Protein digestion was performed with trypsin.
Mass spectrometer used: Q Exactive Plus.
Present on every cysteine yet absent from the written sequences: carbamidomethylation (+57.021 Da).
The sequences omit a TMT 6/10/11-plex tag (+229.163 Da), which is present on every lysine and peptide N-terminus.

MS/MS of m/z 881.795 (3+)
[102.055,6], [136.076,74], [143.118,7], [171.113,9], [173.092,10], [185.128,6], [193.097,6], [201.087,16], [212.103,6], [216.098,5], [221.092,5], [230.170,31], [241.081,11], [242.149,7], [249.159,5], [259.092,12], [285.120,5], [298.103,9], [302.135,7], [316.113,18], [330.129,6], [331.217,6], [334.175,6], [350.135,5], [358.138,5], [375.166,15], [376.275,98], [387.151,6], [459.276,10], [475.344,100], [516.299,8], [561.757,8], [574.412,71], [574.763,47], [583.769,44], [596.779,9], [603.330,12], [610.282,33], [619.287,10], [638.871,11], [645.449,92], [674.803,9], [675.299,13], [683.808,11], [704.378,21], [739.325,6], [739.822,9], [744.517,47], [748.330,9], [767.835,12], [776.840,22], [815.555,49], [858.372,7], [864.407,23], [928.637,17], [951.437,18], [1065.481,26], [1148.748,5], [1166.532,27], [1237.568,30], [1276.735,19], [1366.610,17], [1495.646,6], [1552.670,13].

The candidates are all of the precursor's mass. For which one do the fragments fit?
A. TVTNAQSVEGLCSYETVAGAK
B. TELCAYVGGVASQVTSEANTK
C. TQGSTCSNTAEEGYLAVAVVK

Answer: C

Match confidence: 99%
Peaks accounted for: 102.055 imm(E), 136.076 imm(Y), 143.118 int AV-CO, 171.113 int AV, 173.092 int TA, 185.128 int LA, 193.097 int GY-CO, 201.087 int AE, 216.098 int NT, 221.092 int GY, 230.170 intact tag, 241.081 int EE-H2O, 242.149 int AVA, 259.092 int EE, 298.103 int EEG-H2O, 302.135 int TAE, 316.113 int EEG, 330.129 int AEE, 331.217 b1, 334.175 int GYL, 350.135 int EGY, 376.275 y1, 387.151 int AEEG, 459.276 b2, 475.344 y2, 516.299 b3, 574.412 y3, 603.330 b4, 645.449 y4, 704.378 b5, 744.517 y5, 815.555 y6, 864.407 b6, 928.637 y7, 951.437 b7, 1065.481 b8, 1166.532 b9, 1237.568 b10, 1366.610 b11, 1495.646 b12, 1552.670 b13